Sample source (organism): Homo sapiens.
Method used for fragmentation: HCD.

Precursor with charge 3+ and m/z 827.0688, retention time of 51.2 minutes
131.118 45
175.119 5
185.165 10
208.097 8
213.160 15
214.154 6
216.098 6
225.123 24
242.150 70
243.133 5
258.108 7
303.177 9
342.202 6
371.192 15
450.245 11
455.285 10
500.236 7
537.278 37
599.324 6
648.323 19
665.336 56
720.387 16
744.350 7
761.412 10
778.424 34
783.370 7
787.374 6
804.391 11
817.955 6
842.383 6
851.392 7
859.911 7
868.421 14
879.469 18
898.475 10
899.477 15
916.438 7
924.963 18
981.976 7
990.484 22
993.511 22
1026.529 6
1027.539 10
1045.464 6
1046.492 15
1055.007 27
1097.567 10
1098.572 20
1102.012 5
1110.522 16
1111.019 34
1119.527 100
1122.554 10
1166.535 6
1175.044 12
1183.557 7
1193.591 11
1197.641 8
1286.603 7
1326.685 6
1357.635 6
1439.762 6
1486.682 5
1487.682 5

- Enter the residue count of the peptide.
  20 amino acid residues.

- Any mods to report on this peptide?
  No, there is none to report.

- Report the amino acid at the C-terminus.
  That is glutamine (Q).

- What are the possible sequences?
  LQEEMLQREEAENTLQSFRQ
Confidence: almost certain, 99%
Alternatives: none found

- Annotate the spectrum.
  a2 at 214.15, internal NT at 216.10, b2-NH3 at 225.12, b2 at 242.15, internal QE at 258.11, y2 at 303.18, b3 at 371.19, y3 at 450.25, b4 at 500.24, y4 at 537.28, y5 at 665.34, y6 at 778.42, y13^2+ at 804.39, b14-H2O^2+ at 842.38, b14^2+ at 851.39, y14-NH3^2+ at 859.91, y14^2+ at 868.42, y7 at 879.47, y15^2+ at 924.96, y16-NH3^2+ at 981.98, y16^2+ at 990.48, y8 at 993.51, y17-NH3^2+ at 1046.49, y17^2+ at 1055.01, y18-H2O^2+ at 1110.52, y18-NH3^2+ at 1111.02, y18^2+ at 1119.53, y9 at 1122.55, y19-NH3^2+ at 1175.04, y19^2+ at 1183.56, y10 at 1193.59, b10 at 1286.60, b11 at 1357.64, b12 at 1486.68, b12 isotope at 1487.68

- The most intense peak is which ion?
  You are looking at y18^2+ at m/z 1119.527, which corresponds to the last 18 residues (EEMLQREEAENTLQSFRQ), charge 2+.

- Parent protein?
  Vimentin (VIM, P08670), residues 189 to 208.

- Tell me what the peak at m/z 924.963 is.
  mz=924.963; ion=y15^2+; description=the last 15 residues (LQREEAENTLQSFRQ), charge 2+